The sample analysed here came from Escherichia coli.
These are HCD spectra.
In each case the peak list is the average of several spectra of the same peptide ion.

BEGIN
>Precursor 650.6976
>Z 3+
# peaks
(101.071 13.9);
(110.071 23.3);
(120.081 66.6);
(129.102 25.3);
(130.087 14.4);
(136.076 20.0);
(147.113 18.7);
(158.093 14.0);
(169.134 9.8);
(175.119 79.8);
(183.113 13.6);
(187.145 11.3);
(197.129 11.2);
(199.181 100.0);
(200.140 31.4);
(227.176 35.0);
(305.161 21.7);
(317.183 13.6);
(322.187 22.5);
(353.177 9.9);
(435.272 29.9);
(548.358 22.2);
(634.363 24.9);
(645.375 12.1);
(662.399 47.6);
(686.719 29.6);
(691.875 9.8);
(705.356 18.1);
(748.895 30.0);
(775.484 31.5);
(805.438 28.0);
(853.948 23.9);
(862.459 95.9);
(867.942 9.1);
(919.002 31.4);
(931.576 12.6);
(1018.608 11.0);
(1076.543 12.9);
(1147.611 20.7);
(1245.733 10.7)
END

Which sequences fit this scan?
#1 LLNLNDVQSGVLNIIFR and a sodium ion in place of a proton (+21.982 Da), position not fixed by the fragments [0.99]

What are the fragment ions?
y1+ 175.119
y2+ 322.187
y3+ 435.272
y4+ 548.358
y5+ 662.399
y6+ 775.484
y8+ 931.576
y9+ 1018.608
y11+ 1245.733
y12++ 691.875
y13++ 748.895
y14++ 805.438
y15++ 862.459
y16++ 919.002
b2+ 227.176
b6+ 705.356
b10+ 1076.543
y1-NH3+ 158.093
y2-NH3+ 305.161
y5-NH3+ 645.375
y15-NH3++ 853.948
a2+ 199.181
Q immonium 101.071
F immonium 120.081

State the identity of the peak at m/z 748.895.
Peak m/z 748.895 -> y13++: the last 13 residues (NDVQSGVLNIIFR), charge 2+.

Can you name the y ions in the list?
y1, y2, y3, y4, y5, y6, y8, y9, y11, y12, y13, y14, y15 and y16.

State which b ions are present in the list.
b2, b6 and b10.

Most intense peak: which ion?
Ion: a2+. m/z: 199.181. Corresponds to the first 2 residues (LL), charge 1+, minus CO.